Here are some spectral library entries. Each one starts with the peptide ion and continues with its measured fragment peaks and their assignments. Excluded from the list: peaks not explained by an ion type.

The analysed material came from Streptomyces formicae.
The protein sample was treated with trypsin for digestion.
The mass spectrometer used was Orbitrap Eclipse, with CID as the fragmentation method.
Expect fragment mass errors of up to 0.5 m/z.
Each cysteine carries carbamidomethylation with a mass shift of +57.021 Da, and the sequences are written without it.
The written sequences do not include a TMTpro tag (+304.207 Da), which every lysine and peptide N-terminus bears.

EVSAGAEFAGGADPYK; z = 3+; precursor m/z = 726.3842
356.22|34[y3^2] 413.70|10[y4^2] 451.29|22[y1] 506.28|9[y7^2]
533.33|11[b2] 548.23|21[b8^2] 574.81|10[b9-18^2] 583.78|36[b9^2]
602.27|8[b3-18] 612.40|33[b10^2] 614.35|9[y2] 620.34|7[b3]
640.85|52[b11^2] 676.28|80[b12^2] 691.33|54[b4] 711.46|100[y3]
712.36|27[y3 isotope] 819.41|11[b6] 826.49|60[y4] 827.50|14[y4 isotope]
897.50|7[y5] 948.49|18[b7] 954.48|8[y6] 1011.40|23[y7]
1095.53|9[b8] 1166.58|20[b9] 1167.54|8[b9 isotope] 1466.66|17[b13]
1467.68|10[b13 isotope]
How sure: 99%

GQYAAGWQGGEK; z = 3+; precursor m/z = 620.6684
411.73|20[y5^2] 426.76|10[b6^2] 451.28|80[y1] 490.28|4[b2]
504.84|12[y6^2] 519.77|100[b7^2] 533.35|17[y7^2] 568.77|8[y8^2]
574.75|4[b8-18^2] 580.34|21[y2] 583.75|24[b8^2] 612.33|48[b9^2]
637.36|29[y3] 638.28|7[y3 isotope] 640.77|13[b10^2] 653.40|7[b3]
676.35|11[y4-18] 694.43|100[y4] 705.31|36[b11^2] 724.38|20[b4]
725.33|6[b4 isotope] 795.45|38[b5] 796.43|13[b5 isotope] 805.42|6[y5-17]
822.46|24[y5] 823.51|5[y5 isotope] 852.44|55[b6] 853.47|14[b6 isotope]
1038.51|30[b7] 1039.49|10[b7 isotope]
How sure: 99%

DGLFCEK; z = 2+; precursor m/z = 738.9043
420.20|55[b1] 451.32|27[y1] 477.19|8[b2] 580.35|12[y2]
590.36|39[b3] 709.39|10[a4] 729.86|26[prec-18^2] 887.48|35[y4]
897.40|14[b5] 898.22|2[b5 isotope] 1000.55|4[y5] 1026.52|26[b6]
1057.57|100[y6] 1058.61|13[y6 isotope]
How sure: 99%